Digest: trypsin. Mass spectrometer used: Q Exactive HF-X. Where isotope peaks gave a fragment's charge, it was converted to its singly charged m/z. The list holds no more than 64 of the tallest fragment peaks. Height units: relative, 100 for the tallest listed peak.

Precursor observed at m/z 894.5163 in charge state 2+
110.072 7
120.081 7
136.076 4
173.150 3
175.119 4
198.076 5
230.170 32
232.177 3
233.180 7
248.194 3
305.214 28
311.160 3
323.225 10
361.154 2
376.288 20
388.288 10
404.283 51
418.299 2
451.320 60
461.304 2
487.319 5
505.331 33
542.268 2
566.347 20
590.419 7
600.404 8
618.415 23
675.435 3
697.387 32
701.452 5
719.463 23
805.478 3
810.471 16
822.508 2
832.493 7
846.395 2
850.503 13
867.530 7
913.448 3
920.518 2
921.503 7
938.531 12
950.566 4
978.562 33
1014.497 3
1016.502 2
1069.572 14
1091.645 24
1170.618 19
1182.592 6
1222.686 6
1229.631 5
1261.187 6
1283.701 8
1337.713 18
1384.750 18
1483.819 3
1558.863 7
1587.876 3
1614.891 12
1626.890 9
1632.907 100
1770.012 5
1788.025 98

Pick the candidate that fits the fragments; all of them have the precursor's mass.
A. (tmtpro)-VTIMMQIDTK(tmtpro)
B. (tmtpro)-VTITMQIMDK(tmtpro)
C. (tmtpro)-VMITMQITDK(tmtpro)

(tmtpro)-VTITMQIMDK(tmtpro) (B). b and y ions with a match: 8 for A, 18 for B and 6 for C.

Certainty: secure
Peak labels: 305.214: intact tag, 361.154: internal-TMQ, 376.288: a1, 404.283: b1, 451.320: y1, 487.319: b2-H2O, 505.331: b2, 566.347: y2, 590.419: a3, 600.404: b3-H2O, 618.415: b3, 697.387: y3, 701.452: b4-H2O, 719.463: b4, 810.471: y4, 822.508: a5, 832.493: b5-H2O, 850.503: b5, 920.518: y5-H2O, 921.503: y5-NH3, 938.531: y5, 950.566: a6, 978.562: b6, 1069.572: y6, 1091.645: b7, 1170.618: y7, 1222.686: b8, 1283.701: y8, 1337.713: b9, 1384.750: y9, 1788.025: prec